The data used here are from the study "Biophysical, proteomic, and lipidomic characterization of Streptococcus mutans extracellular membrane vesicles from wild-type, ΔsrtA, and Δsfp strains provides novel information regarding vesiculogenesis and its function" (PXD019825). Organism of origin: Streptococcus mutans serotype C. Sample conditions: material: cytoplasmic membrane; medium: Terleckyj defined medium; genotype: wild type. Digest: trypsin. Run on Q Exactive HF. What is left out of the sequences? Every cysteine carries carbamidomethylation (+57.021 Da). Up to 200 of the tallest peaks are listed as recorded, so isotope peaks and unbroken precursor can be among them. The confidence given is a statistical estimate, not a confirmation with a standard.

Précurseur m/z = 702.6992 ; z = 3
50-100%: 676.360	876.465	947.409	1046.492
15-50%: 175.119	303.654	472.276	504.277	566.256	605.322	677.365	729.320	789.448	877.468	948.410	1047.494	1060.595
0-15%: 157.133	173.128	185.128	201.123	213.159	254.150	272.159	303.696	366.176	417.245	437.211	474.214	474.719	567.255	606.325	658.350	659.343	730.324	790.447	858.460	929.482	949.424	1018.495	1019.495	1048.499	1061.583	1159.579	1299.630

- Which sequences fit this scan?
  DLHAEYFAVLASIATSIER (confidence 0.99)

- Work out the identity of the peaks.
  {"157.133": "int. LA-CO", "175.119": "y1", "185.128": "int. LA", "201.123": "a2", "213.159": "int. VL", "254.150": "int. LAS-H2O", "272.159": "int. LAS", "366.176": "b3", "417.245": "y3", "437.211": "b4", "474.214": "b8(2+)", "474.719": "b8(2+)+i", "504.277": "y4", "566.256": "b5", "567.255": "b5+i", "605.322": "y5", "606.325": "y5+i", "658.350": "y6-H2O", "659.343": "y6-NH3", "676.360": "y6", "677.365": "y6+i", "729.320": "b6", "730.324": "b6+i", "789.448": "y7", "790.447": "y7+i", "858.460": "y8-H2O", "876.465": "y8", "877.468": "y8+i", "947.409": "b8", "948.410": "b8+i", "1018.495": "a9", "1019.495": "a9+i", "1046.492": "b9", "1047.494": "b9+i", "1048.499": "b9+2i", "1060.595": "y10", "1159.579": "b10", "1299.630": "b12-H2O"}

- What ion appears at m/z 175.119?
  That peak, m/z 175.119, is y1: the last residue (R), charge 1+.

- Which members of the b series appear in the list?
  b3, b4, b5, b6, b8, b9 and b10.

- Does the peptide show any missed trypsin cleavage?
  No, none.

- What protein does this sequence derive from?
  Adenylosuccinate lyase (purB, P72478), residues 217 to 235.